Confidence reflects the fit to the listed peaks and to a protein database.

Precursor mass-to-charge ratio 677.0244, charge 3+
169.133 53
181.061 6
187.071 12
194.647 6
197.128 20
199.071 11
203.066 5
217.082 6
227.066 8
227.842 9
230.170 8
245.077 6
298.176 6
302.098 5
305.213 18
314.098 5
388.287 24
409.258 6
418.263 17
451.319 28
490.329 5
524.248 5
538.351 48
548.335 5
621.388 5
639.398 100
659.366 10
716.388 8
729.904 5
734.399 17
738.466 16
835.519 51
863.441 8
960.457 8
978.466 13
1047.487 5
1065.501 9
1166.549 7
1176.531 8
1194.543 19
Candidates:
* EDK(+304.21)GEDSEPVTSK(+304.21) - very high
Formula: C73[13C]14H143N17[15N]4O33 | Precursor error: +0.3 ppm | Matched intensity: 88% | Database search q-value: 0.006 | Source protein: Protein enabled homolog (ENAH, Q8N8S7) | Protein positions: 471-483 | Taxon: Homo sapiens | Order not shown by the fragments: E1-D2, K3-G4
Explained peaks:
- PV-CO internal, 169.133
- GE internal, 187.071
- PV internal, 197.128
- DS internal, 203.066
- a2, 217.082
- b2-H2O, 227.066
- b2, 245.077
- PVT internal, 298.176
- GED internal, 302.098
- tag ion, 305.213
- y5-H2O^2, 409.258
- y5^2, 418.263
- y1, 451.319
- K(+304.21)G internal, 490.329
- b7-H2O^2, 524.248
- y2, 538.351
- DK(+304.21) internal, 548.335
- y3-H2O, 621.388
- y3, 639.398
- b3-H2O, 659.366
- b4-H2O, 716.388
- b4, 734.399
- y4, 738.466
- y5, 835.519
- b5, 863.441
- b6-H2O, 960.457
- b6, 978.466
- b7-H2O, 1047.487
- b7, 1065.501
- a8, 1166.549
- b8-H2O, 1176.531
- b8, 1194.543

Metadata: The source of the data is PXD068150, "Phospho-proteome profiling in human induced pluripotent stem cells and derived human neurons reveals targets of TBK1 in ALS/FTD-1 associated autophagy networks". Species: Homo sapiens. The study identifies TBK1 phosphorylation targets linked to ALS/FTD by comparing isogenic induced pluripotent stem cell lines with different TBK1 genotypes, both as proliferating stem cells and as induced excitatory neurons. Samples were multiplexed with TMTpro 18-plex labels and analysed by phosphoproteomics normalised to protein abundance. Experimental condition: method: TMTpro 18-plex, Orbitrap HCD MS2. The enzyme used for digestion was trypsin. Peptides were fragmented with HCD.